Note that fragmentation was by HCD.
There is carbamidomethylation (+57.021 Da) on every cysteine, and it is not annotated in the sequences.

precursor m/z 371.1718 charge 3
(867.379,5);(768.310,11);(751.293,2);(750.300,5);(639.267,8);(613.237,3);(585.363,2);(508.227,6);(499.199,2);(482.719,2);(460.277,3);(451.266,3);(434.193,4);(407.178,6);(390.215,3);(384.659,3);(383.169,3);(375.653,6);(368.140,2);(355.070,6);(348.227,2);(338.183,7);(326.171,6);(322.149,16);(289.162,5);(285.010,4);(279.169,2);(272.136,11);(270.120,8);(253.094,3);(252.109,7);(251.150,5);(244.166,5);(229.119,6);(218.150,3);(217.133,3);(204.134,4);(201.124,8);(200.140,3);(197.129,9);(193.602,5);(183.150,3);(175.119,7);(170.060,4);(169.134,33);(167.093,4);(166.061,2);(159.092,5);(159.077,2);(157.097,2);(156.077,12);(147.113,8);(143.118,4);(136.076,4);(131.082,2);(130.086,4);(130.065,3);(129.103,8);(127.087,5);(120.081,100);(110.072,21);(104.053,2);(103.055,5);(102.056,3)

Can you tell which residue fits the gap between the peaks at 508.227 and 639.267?
Spacing 131.040 -> methionine (M), residue mass 131.040.

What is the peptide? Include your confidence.
1) FPVEMTHNH [99%]

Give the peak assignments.
imm(F) = 120.08, internal-PV-CO = 169.13, imm(H) = 110.07, y8^3+ = 322.15, y1 = 156.08, y6 = 768.31, internal-PV = 197.13, y5 = 639.27, internal-VE-CO = 201.12, y2 = 270.12, y2-H2O = 252.11, y6-H2O^2+ = 375.65, internal-VE = 229.12, y4 = 508.23, internal-PVE = 326.17, y3 = 407.18, y7 = 867.38, y6-H2O = 750.30, y7^2+ = 434.19, a2 = 217.13, imm(E) = 102.06, y6^2+ = 384.66, y2-NH3 = 253.09, imm(M) = 104.05, y8^2+ = 482.72, internal-EMTH = 499.20